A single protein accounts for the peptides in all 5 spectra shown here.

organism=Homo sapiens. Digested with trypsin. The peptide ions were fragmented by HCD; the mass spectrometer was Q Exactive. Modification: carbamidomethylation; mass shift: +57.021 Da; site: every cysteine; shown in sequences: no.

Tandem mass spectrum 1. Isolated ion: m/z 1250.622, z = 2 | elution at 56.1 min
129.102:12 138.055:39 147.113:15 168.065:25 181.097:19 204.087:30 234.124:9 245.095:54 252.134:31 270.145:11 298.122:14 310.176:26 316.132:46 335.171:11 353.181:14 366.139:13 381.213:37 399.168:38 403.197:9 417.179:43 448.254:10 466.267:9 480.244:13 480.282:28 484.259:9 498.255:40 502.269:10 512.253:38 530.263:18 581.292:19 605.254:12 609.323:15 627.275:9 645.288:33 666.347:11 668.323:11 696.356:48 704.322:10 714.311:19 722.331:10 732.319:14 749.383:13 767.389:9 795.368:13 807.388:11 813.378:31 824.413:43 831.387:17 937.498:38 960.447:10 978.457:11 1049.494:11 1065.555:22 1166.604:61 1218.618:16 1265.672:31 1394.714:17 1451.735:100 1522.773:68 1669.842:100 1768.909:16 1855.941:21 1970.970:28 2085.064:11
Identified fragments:
y1 +K: 147.113
y2 +Y: 310.176
y3 +A: 381.213
y4 +V: 480.282
y5 +E: 609.323
y6 +S: 696.356
y7 +Q: 824.413
y8 +L: 937.498
y9 +Q: 1065.555
y10 +T: 1166.604
y11 +V: 1265.672
y12 +E: 1394.714
y13 +G: 1451.735
y14 +A: 1522.773
y15 +F: 1669.842
y16 +V: 1768.909
y17 +S: 1855.941
y18 +D: 1970.970
b2 +M[Oxidation]P: 245.095
b3 +A: 316.132
b4 +T: 417.179
b5 +I: 530.263
b6 +D: 645.288
b7 +S: 732.319
b8 +V: 831.387
b9 +F: 978.457
b10 +A: 1049.494
y1-H2O: 129.102
y7-NH3: 807.388
b2-CH4SO: 181.097
b3-CH4SO: 252.134
b3-H2O: 298.122
b4-CH4SO: 353.181
b4-H2O: 399.168
b5-CH4SO: 466.267
b5-H2O: 512.253
b6-CH4SO: 581.292
b6-H2O: 627.275
b7-CH4SO: 668.323
b7-H2O: 714.311
b8-CH4SO: 767.389
b8-H2O: 813.378
b9-H2O: 960.447
a5: 502.269
precursor-CH4SO++: 1218.618
internal PAT: 270.145
internal PATID: 498.255
Leading candidate: M[Oxidation]PATIDSVFAGEVTQLQSEVAYK - 0.99

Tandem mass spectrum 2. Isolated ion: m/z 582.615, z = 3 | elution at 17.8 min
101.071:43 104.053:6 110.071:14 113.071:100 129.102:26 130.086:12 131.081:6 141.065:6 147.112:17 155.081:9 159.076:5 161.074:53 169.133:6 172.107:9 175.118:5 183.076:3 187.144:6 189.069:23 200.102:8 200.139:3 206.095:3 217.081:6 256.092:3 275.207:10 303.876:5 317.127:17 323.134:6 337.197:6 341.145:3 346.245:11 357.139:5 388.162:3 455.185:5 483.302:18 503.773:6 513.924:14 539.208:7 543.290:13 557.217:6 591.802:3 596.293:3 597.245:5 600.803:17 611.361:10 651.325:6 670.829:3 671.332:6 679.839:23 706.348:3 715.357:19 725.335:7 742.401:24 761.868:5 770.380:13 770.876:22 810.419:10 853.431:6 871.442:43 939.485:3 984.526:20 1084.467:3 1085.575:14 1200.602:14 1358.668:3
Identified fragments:
y1 +K: 147.112
y2 +K: 275.207
y3 +A: 346.245
y4 +H: 483.302
y5 +Q: 611.361
y6 +M: 742.401
y7 +E: 871.442
y8 +L: 984.526
y9 +T: 1085.575
y9++: 543.290
y10 +D: 1200.602
y10++: 600.803
y11++ +T: 651.325
y12 +G: 1358.668
y12++: 679.839
y13++ +A: 715.357
b2 +GM: 189.069
b3 +Q: 317.127
b4 +A: 388.162
y1-H2O: 129.102
y1-NH3: 130.086
y7-H2O: 853.431
y10-H2O++: 591.802
y12-H2O++: 670.829
y13-H2O++: 706.348
y14-H2O++: 770.380
y14-NH3++: 770.876
a2: 161.074
internal GT-CO: 131.081
internal GT-H2O: 141.065
internal GT: 159.076
internal QA-CO: 172.107
internal QA: 200.102
internal AK: 200.139
internal TD: 217.081
internal HAK: 337.197
imm. Q: 101.071
imm. M: 104.053
imm. H: 110.071
Leading candidate: GMQAGTDTLEMQHAKK - 0.99

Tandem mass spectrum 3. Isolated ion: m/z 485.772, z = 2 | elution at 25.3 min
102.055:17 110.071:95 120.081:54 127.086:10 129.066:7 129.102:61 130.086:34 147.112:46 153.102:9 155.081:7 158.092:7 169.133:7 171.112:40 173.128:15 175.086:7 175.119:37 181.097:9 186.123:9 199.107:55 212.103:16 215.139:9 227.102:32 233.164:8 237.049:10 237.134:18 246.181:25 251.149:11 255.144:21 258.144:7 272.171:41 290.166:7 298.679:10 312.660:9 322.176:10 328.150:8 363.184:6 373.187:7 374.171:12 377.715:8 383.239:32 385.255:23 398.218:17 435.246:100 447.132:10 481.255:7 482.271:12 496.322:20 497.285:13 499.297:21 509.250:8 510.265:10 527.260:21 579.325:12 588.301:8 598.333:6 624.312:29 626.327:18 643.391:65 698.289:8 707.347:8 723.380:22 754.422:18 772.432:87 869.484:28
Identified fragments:
y1 +K: 147.112
y2 +V: 246.181
y3 +H: 383.239
y4 +L: 496.322
y5 +F: 643.391
y6 +E: 772.432
y7 +P: 869.484
y7++: 435.246
b2 +TP: 199.107
b3 +E: 328.150
b5 +FL: 588.301
b6++ +H: 363.184
y1-H2O: 129.102
y1-NH3: 130.086
y6-H2O: 754.422
y6-H2O++: 377.715
b2-H2O: 181.097
b6-H2O: 707.347
a2: 171.112
internal PE: 227.102
internal HV: 237.134
internal LH: 251.149
internal PEF: 374.171
internal FLH: 398.218
internal FLHV: 497.285
internal EFLH: 527.260
internal PEFLH: 624.312
internal PEFLHV: 723.380
imm. E: 102.055
imm. H: 110.071
imm. F: 120.081
Leading candidate: TPEFLHVK - 0.99

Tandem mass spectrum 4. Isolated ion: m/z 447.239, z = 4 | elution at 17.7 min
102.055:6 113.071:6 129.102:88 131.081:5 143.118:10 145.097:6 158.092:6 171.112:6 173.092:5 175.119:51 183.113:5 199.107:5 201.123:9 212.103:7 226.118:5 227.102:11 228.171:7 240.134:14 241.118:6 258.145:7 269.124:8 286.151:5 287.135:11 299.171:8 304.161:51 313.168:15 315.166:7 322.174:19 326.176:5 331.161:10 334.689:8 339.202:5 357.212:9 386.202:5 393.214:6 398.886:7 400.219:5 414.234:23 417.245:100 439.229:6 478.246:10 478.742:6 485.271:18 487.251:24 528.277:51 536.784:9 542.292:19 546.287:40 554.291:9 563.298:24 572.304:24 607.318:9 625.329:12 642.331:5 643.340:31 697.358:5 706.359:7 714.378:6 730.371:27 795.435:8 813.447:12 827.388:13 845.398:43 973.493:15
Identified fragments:
y1 +R: 175.119
y2 +E: 304.161
y3 +I: 417.245
y4 +E: 546.287
y6 +SP: 730.371
y7 +D: 845.398
y8 +K: 973.493
y8++: 487.251
y9++ +V: 536.784
b2 +KE: 258.145
b3 +V: 357.212
b4 +G: 414.234
b5 +A: 485.271
b6 +G: 542.292
b7 +T: 643.340
b7++: 322.174
b8 +A: 714.378
b9 +V: 813.447
b12++ +KDS: 572.304
y1-NH3: 158.092
y2-H2O: 286.151
y2-NH3: 287.135
y3-NH3: 400.219
y4-H2O: 528.277
y7-H2O: 827.388
y8-H2O++: 478.246
y8-NH3++: 478.742
y12-H2O++: 642.331
y14-H2O++: 706.359
b2-H2O: 240.134
b2-NH3: 241.118
b3-H2O: 339.202
b4-NH3++: 199.107
b7-H2O: 625.329
b7-H2O++: 313.168
b9-H2O: 795.435
b12-H2O++: 563.298
internal AV-CO: 143.118
internal TA-CO: 145.097
internal AV: 171.112
internal TA: 173.092
internal PE: 227.102
internal VK: 228.171
internal KDS: 331.161
imm. E: 102.055
Leading candidate: KEVGAGTAVKDSPEIER - 0.99

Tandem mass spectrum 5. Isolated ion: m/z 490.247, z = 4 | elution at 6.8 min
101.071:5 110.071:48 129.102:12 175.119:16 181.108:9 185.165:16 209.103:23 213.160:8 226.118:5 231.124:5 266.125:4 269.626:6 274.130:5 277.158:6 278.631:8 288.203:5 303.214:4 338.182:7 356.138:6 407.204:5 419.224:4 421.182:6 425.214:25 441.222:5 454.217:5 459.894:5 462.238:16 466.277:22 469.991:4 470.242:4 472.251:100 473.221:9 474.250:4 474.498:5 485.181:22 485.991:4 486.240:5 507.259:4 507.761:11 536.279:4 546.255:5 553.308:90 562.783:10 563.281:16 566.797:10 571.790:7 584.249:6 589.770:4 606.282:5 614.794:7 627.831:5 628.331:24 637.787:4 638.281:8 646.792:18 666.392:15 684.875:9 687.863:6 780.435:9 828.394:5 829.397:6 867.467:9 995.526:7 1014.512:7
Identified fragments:
y2 +RK: 303.214
y3 +Y: 466.277
y4 +S: 553.308
y4++: 277.158
y5 +I: 666.392
y6 +N: 780.435
y7 +S: 867.467
y8 +Q: 995.526
y9++ +H: 566.797
y11++ +NK: 687.863
b2 +HA: 209.103
b3 +M[Oxidation]: 356.138
b4 +E: 485.181
b5 +V: 584.249
b9++: 546.255
b10++ +S: 589.770
b11++ +N: 646.792
y1-H2O: 129.102
y4-NH3: 536.279
b4-CH4SO: 421.182
b8-H2O++: 473.221
b11-H2O++: 637.787
b11-NH3++: 638.281
a2: 181.108
precursor-CH4SO++++: 474.250
precursor-NH3++++: 485.991
internal HQ: 266.125
internal SYR: 407.204
imm. Q: 101.071
imm. H: 110.071
precursor-CH4SO++++ iso1: 474.498
precursor-NH3++++ iso1: 486.240
Leading candidate: HAM[Oxidation]EVNKHQSNISYRK - 0.99

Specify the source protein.
Nebulette (NEBL, O76041).

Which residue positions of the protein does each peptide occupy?
MPATIDSVFAGEVTQLQSEVAYK (105-127), HAMEVNKHQSNISYRK (150-165), TPEFLHVK (394-401), GMQAGTDTLEMQHAKK (461-476), KEVGAGTAVKDSPEIER (597-613).

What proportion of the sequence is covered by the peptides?
Covered residues: 80/1014 (8%).